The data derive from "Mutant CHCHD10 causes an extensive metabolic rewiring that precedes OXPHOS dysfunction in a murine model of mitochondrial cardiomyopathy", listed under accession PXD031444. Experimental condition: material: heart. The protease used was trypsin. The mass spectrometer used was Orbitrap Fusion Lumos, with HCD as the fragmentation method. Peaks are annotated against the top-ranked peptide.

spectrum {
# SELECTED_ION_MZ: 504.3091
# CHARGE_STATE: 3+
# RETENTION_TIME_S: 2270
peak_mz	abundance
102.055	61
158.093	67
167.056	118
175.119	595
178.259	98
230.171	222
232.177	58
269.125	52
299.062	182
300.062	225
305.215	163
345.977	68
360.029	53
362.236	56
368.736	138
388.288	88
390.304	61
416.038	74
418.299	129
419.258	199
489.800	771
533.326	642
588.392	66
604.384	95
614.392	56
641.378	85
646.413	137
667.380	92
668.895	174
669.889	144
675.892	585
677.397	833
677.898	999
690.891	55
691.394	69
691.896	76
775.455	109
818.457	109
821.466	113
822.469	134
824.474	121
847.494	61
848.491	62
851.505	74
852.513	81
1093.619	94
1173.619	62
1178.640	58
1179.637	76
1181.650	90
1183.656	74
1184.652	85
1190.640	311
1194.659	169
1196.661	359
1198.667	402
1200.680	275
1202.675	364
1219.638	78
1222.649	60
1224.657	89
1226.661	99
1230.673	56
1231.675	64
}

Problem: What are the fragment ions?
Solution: imm E (102.06); y1-17 (158.09); y1 (175.12); intact tag (305.22); y3^2 (368.74); a1 (390.30); b1 (418.30); y5^2 (489.80); b2 (533.33); b5^2 (604.38); b3 (646.41); internal EK[TMTpro]E (691.39); b4 (775.46); y4-18 (847.49); y4-18+i (848.49); y6 (1093.62)

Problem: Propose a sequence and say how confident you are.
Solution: [TMTpro]-IDLEK[TMTpro]ER
Confidence in the match: near certain, 98%

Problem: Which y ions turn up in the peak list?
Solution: y1, y3, y5 and y6.